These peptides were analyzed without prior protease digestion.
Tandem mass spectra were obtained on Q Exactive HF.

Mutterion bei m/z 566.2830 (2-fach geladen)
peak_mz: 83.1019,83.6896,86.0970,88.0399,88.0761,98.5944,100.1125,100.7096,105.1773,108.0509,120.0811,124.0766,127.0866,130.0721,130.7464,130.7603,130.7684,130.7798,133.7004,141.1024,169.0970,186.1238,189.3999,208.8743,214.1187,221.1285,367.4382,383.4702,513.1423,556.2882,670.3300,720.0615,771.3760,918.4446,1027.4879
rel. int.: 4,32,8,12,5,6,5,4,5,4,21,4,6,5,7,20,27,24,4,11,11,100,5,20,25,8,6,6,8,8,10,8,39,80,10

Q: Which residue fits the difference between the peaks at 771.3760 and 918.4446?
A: Gap 147.0686: phenylalanine (F), residue mass 147.0684.

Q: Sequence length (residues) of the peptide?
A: 9 residues.

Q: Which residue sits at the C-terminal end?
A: Tyrosine, i.e. Y.

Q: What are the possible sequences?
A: NVFTNAFRY, probability 0.99

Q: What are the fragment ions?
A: 556.2882 (y4) | 670.3300 (y5) | 771.3760 (y6) | 918.4446 (y7) | 214.1187 (b2) | 186.1238 (a2) | 120.0811 (imm(F))

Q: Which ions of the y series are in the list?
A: y4, y5, y6 and y7.

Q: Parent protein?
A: Myeloperoxidase (MPO, P05164), residues 492 to 500.

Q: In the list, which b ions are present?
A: b2.